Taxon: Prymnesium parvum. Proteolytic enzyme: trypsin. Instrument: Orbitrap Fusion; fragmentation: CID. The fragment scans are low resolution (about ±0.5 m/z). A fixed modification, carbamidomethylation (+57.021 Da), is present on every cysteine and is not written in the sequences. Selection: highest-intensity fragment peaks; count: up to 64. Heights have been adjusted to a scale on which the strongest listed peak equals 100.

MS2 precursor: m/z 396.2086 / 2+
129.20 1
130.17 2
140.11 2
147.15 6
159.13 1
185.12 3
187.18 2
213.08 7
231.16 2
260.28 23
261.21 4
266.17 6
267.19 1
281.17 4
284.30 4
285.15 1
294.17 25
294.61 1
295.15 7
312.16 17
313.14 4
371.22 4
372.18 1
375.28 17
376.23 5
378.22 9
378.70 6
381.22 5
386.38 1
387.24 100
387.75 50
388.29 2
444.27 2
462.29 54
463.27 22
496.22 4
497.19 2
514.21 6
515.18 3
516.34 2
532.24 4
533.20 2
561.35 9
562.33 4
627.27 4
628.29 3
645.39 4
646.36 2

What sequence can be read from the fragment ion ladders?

The precursor's neutral mass is 790.403 Da, given m/z 396.2086 and charge 2+.

Series: y; read from: C-terminus; start: water plus a proton (19.018):
y1 147.15: +128.13 = K/Q
y2 260.28: +113.13 = L/I
y3 375.28: +115.00 = D
y4 462.29: +87.01 = S
y5 561.35: +99.06 = V
Between the last y ion and the whole peptide (MH+): 230.06 = a gap, perhaps D + D, or E + T, or M + V

Together the steps give [gap 230.06]VSDL(K/Q), with each open stretch written as its mass. L is written for L/I.

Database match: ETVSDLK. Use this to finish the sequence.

ET weighs 230.090, for the gap of 230.06.
Whole peptide: calculated 790.407 Da, measured 790.403.

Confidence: 99%
Peak labels:
130.17: y1-NH3
147.15: y1
213.08: b2-H2O
260.28: y2
281.17: y5^2
312.16: b3-H2O
375.28: y3
376.23: y3 M+1
387.24: prec-H2O^2
444.27: y4-H2O
462.29: y4
463.27: y4 M+1
514.21: b5-H2O
532.24: b5
533.20: b5 M+1
561.35: y5
562.33: y5 M+1
627.27: b6-H2O